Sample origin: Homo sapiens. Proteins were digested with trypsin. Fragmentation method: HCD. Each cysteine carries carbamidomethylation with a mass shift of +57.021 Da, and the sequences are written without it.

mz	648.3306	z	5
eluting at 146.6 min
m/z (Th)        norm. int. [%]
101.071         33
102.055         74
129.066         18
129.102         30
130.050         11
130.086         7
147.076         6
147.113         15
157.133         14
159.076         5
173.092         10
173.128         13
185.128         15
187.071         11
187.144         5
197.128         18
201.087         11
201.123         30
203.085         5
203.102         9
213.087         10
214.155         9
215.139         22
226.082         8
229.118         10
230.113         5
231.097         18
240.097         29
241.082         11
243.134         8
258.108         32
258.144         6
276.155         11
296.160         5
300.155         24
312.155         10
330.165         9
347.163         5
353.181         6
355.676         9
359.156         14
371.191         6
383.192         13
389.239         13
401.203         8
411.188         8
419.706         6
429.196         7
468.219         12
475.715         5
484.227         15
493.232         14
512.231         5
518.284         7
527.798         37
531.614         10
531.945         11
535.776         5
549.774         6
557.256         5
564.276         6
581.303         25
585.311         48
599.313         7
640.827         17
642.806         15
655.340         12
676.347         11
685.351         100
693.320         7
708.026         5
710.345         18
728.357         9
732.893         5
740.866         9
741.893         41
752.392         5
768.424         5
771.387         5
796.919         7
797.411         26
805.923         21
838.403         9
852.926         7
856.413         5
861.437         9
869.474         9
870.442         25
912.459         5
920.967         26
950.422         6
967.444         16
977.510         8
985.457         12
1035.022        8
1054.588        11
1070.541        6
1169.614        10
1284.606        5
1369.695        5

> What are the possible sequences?
ENKNLEQEIADLTEQIAEN(+0.98)GKTIHELEK (prob. 99%)

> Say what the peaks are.
immonium Q = 101.07 | a1 = 102.06 | y1-H2O = 129.10 | y1-NH3 = 130.09 | y1 = 147.11 | internal IA-CO = 157.13 | internal AD-CO = 159.08 | internal AE-CO = 173.09 | internal IA = 185.13 | internal AD = 187.07 | internal LT-CO = 187.14 | internal LT-H2O = 197.13 | internal AE = 201.09 | internal DL-CO = 201.12 | internal TE-CO = 203.10 | internal TE-H2O = 213.09 | internal LT = 215.14 | b2-H2O = 226.08 | internal DL = 229.12 | internal EQ-CO = 230.11 | internal TE = 231.10 | internal EQ-H2O = 240.10 | internal LE = 243.13 | internal EQ = 258.11 | y2-H2O = 258.14 | y2 = 276.16 | internal IAD = 300.16 | internal DLT-H2O = 312.16 | internal DLT = 330.17 | internal LEQ-H2O = 353.18 | b6-H2O 2+ = 355.68 | internal TEQ = 359.16 | internal LEQ = 371.19 | y3 = 389.24 | internal ADLT = 401.20 | b7-H2O 2+ = 419.71 | internal EIAD = 429.20 | b4-H2O = 468.22 | b8-H2O 2+ = 484.23 | b8 2+ = 493.23 | y4 = 518.28 | y9 2+ = 527.80 | b9 2+ = 549.77 | b5-H2O = 581.30 | y10 2+ = 585.31 | b5 = 599.31 | y11-H2O 2+ = 640.83 | b11 2+ = 642.81 | y5 = 655.34 | y12-H2O 2+ = 676.35 | y12 2+ = 685.35 | b6-H2O = 710.35 | b6 = 728.36 | y13-H2O 2+ = 732.89 | b13-H2O 2+ = 740.87 | y13 2+ = 741.89 | y6 = 768.42 | y14-H2O 2+ = 796.92 | y14-NH3 2+ = 797.41 | y14 2+ = 805.92 | b7-H2O = 838.40 | b7 = 856.41 | y15-H2O 2+ = 861.44 | y7 = 869.47 | y15 2+ = 870.44 | y16-NH3 2+ = 912.46 | y16 2+ = 920.97 | b8-H2O = 967.44 | y17 2+ = 977.51 | b8 = 985.46 | y9 = 1054.59 | y19 2+ = 1070.54 | y10 = 1169.61 | b11 = 1284.61 | y12 = 1369.70

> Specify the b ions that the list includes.
b5, b6, b7, b8, b9 and b11.

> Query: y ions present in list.
y1, y2, y3, y4, y5, y6, y7, y9, y10, y12, y13, y14, y15, y16, y17 and y19.

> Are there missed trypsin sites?
No cut occurred after K3 and K21, so the count is 2.

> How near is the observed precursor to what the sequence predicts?
Theoretical m/z = 648.3282, thus error = +3.6 ppm.